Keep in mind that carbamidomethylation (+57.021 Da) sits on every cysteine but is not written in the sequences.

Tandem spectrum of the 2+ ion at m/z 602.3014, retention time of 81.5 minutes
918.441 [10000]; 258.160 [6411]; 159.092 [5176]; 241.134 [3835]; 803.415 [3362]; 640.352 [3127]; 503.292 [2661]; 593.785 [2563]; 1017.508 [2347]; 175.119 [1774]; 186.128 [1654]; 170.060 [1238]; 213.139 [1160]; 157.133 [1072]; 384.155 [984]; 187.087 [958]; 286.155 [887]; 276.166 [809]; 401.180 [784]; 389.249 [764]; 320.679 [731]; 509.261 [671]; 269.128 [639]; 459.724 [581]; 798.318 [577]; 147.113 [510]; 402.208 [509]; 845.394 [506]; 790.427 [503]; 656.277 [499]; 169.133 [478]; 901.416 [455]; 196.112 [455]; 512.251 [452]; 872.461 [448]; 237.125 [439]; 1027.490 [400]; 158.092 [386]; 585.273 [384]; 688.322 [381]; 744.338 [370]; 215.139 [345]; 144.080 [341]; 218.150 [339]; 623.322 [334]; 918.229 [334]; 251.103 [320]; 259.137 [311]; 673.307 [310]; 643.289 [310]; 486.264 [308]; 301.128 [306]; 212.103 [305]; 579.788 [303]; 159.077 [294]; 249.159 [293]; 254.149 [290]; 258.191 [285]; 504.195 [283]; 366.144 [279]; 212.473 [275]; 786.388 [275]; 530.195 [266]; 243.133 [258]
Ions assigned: 175.119: y1 +R | 276.166: y2 +T | 389.249: y3 +I | 503.292: y4 +N | 640.352: y5 +H | 320.679: y5++ | 803.415: y6 +Y | 402.208: y6++ | 918.441: y7 +D | 459.724: y7++ | 1017.508: y8 +V | 509.261: y8++ | 286.155: b2 +WV | 401.180: b3 +D | 158.092: y1-NH3 | 259.137: y2-NH3 | 486.264: y4-NH3 | 623.322: y5-NH3 | 786.388: y6-NH3 | 901.416: y7-NH3 | 798.318: b6-NH3 | 258.160: a2 | 593.785: prec-NH3++ | 215.139: IT internal | 301.128: YH internal | 530.195: DYHN internal | 159.092: imm(W)
Best match: WVDYHNITR (confident, 99%)
Theoretical neutral mass: 1202.5833 Da
Precursor error: +4.1 ppm
Explained intensity: 68%
Protein: Pyruvate kinase PKLR (Pklr, P12928)
Residues: 201-209
Cleavage: one end was not made by the enzyme

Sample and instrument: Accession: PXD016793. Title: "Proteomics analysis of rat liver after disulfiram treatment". The sample was sourced from Rattus norvegicus. Experimental condition: strain: Sprague-Dawley; material: liver; treatment: none (standard diet alone); dose: 0 mg/kg body weight; medium: standard diet; time: 12 weeks. Enzymatic digestion was performed using trypsin. Instrument: Q Exactive, HCD.